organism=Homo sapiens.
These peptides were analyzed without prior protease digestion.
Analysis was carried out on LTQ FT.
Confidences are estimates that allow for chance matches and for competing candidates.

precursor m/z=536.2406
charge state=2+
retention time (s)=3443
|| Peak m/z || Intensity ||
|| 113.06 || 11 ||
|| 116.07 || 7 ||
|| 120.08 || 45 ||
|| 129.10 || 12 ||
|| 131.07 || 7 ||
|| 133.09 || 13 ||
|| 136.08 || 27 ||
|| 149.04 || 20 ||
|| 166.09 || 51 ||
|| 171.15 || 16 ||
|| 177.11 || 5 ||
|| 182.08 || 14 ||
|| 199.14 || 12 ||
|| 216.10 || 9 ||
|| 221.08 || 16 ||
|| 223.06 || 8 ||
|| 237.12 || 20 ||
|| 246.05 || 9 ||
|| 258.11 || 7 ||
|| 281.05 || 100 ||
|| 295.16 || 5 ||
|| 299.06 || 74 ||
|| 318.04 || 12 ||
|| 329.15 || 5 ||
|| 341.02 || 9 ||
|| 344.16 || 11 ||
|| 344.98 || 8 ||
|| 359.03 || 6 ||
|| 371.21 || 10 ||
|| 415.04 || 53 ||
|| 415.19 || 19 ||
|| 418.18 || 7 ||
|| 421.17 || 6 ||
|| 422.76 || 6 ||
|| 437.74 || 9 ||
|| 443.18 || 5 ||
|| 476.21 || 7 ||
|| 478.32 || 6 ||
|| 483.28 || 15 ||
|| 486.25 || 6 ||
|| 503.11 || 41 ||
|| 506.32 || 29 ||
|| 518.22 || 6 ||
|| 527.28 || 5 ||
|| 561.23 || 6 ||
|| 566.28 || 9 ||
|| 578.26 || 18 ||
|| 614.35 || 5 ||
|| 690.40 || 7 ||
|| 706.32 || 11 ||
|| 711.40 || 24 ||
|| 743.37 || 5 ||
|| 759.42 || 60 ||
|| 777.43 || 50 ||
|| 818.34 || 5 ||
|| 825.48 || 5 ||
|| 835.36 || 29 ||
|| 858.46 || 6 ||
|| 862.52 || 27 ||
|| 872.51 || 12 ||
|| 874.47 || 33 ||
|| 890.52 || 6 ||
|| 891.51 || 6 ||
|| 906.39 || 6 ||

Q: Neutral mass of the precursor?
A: Multiplying (m/z − 1.00728) by 2 gives a neutral mass of 1070.467 Da.

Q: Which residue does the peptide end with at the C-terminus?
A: Phenylalanine, written F.

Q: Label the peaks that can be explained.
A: 120.08 = F immonium, 136.08 = Y immonium, 166.09 = y1, 216.10 = b2, 237.12 = y2, 329.15 = int QEA, 344.16 = b3, 415.19 = b4, 421.17 = int YQE, 476.21 = y4-H2O, 561.23 = b5-NH3, 578.26 = b5, 706.32 = b6, 835.36 = b7, 906.39 = b8

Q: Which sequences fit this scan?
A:
* SQQAYQEAF, probability 99%
Probable co-eluting peptide: RVHLPSSIY/2 at m/z 536.30, with 182.08 = y1, 295.16 = y2, 506.32 = b4, 566.28 = y5, 690.40 = b6, 777.43 = b7, 890.52 = b8